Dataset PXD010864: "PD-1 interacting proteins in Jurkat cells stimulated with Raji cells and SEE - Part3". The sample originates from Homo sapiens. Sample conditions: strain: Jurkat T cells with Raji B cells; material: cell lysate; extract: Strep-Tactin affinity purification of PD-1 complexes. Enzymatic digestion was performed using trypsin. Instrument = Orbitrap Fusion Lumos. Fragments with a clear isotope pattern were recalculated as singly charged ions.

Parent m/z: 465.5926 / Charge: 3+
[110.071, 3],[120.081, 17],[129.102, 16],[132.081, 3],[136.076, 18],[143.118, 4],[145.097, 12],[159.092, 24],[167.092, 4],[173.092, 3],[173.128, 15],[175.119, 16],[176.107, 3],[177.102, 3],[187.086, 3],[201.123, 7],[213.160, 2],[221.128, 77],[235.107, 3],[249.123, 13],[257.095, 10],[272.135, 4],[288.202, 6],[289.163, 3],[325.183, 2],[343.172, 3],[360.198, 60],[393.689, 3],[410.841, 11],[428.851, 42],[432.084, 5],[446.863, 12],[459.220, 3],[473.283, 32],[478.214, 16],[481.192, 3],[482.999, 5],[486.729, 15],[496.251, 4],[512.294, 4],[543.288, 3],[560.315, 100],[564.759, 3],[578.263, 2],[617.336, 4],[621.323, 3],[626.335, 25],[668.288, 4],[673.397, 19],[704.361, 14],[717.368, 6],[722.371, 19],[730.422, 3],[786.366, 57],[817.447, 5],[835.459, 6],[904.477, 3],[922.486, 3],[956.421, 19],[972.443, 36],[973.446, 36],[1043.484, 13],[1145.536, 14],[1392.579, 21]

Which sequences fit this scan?
IKTDYTLSIANR
ID confidence: very strong, 99%
Other contenders: -

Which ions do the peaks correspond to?
Y immonium: 136.08
y1: 175.12
y2-NH3: 272.14
y2: 289.16
y3-NH3: 343.17
y3: 360.20
y4: 473.28
internal-TDYT: 481.19
y5-NH3: 543.29
y5: 560.32
b5: 621.32
y6: 673.40
b6-H2O: 704.36
b6: 722.37
b7-H2O: 817.45
b7: 835.46
b8-H2O: 904.48
b8: 922.49

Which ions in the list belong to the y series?
y1, y2, y3, y4, y5 and y6.

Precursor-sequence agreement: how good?
The theoretical m/z is 465.5928, which gives an error of -0.4 ppm.

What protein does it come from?
Serpin B12 (SERPINB12, Q96P63), residues 106 to 117.